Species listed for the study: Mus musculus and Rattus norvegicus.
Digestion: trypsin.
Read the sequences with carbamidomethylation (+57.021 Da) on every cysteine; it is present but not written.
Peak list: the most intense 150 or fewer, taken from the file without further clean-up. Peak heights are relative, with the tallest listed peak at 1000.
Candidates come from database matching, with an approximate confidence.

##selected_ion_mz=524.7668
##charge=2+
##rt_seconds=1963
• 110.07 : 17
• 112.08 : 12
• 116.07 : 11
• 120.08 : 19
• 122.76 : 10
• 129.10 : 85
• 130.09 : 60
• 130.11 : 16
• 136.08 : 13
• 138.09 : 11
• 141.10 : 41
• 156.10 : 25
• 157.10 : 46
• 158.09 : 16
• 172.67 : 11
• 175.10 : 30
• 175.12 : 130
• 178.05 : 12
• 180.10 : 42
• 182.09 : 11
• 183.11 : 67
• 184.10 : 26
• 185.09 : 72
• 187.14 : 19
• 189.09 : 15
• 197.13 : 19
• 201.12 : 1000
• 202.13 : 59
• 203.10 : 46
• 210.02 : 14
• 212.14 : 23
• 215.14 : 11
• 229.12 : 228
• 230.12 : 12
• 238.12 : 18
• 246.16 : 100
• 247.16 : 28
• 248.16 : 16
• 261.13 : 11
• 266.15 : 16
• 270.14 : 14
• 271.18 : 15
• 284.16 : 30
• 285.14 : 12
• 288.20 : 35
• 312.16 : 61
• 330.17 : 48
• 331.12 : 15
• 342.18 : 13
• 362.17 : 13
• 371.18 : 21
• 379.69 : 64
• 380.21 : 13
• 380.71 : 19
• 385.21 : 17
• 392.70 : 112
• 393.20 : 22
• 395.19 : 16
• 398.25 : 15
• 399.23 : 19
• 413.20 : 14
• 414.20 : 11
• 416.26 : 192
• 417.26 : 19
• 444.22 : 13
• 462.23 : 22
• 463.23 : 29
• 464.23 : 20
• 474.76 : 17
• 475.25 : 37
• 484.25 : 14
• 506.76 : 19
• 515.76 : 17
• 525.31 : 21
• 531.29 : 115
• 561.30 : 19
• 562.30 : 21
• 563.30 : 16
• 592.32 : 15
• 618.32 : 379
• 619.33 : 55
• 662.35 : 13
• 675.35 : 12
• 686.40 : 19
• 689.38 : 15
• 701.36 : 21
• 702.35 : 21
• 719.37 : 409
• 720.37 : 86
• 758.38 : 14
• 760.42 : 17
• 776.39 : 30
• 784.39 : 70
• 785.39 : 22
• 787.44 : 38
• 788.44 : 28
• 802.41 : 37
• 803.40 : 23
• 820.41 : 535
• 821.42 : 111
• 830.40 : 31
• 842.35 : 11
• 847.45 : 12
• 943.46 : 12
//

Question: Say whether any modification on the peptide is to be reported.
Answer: Modifications to report: none.

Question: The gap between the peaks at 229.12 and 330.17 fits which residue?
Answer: The distance between the peaks is 101.05, which fits the residue mass of threonine (T), 101.05.

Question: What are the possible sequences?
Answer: DLTTSDQLR, probability 99%

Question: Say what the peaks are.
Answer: 175.12 [y1+], 288.20 [y2+], 416.26 [y3+], 531.29 [y4+], 266.15 [y4++], 618.32 [y5+], 719.37 [y6+], 820.41 [y7+], 229.12 [b2+], 330.17 [b3+], 158.09 [y1-NH3+], 271.18 [y2-NH3+], 398.25 [y3-H2O+], 399.23 [y3-NH3+], 701.36 [y6-H2O+], 702.35 [y6-NH3+], 802.41 [y7-H2O+], 312.16 [b3-H2O+], 413.20 [b4-H2O+], 201.12 [a2+], 515.76 [prec-H2O++], 185.09 [int TT-H2O], 187.14 [int LT-CO], 189.09 [int TS], 197.13 [int LT-H2O], 203.10 [int TT], 215.14 [int LT], 331.12 [int SDQ], 202.13 [a2+ isotope], 230.12 [b2+ isotope], 417.26 [y3+ isotope], 619.33 [y5+ isotope], 720.37 [y6+ isotope], 821.42 [y7+ isotope]

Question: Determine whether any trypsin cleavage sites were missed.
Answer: It has none.

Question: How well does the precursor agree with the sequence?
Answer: m/z (calc) = 524.7671; error = -0.6 ppm.

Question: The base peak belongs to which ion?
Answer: The identity of the m/z 201.12 peak is a2+: the first 2 residues (DL), charge 1+, minus CO.